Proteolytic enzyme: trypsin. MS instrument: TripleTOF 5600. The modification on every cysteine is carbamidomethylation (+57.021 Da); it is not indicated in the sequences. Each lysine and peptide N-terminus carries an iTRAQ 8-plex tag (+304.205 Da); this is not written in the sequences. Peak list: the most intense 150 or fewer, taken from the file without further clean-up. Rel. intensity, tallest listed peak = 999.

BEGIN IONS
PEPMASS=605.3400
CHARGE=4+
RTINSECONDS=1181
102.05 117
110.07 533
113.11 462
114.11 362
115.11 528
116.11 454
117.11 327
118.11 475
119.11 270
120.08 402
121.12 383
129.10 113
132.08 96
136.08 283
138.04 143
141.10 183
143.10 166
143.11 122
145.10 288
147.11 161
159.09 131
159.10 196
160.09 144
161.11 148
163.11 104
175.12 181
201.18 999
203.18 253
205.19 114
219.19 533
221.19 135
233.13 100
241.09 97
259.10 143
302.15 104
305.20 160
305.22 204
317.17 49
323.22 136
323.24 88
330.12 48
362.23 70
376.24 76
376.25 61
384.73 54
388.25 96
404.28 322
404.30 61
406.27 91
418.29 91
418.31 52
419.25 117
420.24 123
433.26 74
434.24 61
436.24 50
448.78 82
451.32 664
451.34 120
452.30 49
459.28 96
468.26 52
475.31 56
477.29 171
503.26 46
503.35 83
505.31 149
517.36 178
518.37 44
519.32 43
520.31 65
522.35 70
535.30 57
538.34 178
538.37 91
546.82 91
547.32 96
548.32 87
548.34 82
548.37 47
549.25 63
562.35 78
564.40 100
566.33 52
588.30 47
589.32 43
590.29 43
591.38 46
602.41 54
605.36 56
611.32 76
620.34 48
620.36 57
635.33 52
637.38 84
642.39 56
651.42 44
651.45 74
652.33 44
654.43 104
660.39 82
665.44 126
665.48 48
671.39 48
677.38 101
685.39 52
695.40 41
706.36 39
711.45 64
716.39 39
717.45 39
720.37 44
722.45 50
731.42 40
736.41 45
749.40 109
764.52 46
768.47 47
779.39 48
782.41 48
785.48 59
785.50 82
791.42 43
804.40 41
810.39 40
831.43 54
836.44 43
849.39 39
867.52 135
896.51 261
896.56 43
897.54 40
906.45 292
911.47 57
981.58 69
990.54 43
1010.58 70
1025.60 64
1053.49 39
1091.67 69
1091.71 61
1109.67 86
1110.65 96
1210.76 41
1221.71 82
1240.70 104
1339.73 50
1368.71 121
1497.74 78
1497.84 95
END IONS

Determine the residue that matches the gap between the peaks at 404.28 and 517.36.
Peak-to-peak difference 113.08; matches leucine or isoleucine (L/I), residue mass 113.08.

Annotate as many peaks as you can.
mz,ion
451.32,y1 +K
538.34,y2 +S
651.45,y3 +L
404.28,b1 +V
517.36,b2 +L
654.43,b3 +H
711.45,b4 +G
768.47,b5 +G
384.73,b5(2+)
896.51,b6 +Q
505.31,b7(2+) +L
1110.65,b8 +T
620.36,b9(2+) +E
1368.71,b10 +E
749.40,b11(2+) +E
546.82,b8-H2O(2+)
547.32,b8-NH3(2+)
1221.71,b9-H2O
102.05,imm E
110.07,imm H
113.11,reporter ion
114.11,reporter ion
115.11,reporter ion
116.11,reporter ion
117.11,reporter ion
118.11,reporter ion
119.11,reporter ion
121.12,reporter ion

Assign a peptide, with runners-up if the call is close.
VLHGGQLTEEEAQALSK
Chance of being right: 99%

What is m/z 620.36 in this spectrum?
The m/z 620.36 peak is b9(2+), meaning the first 9 residues (VLHGGQLTE), charge 2+.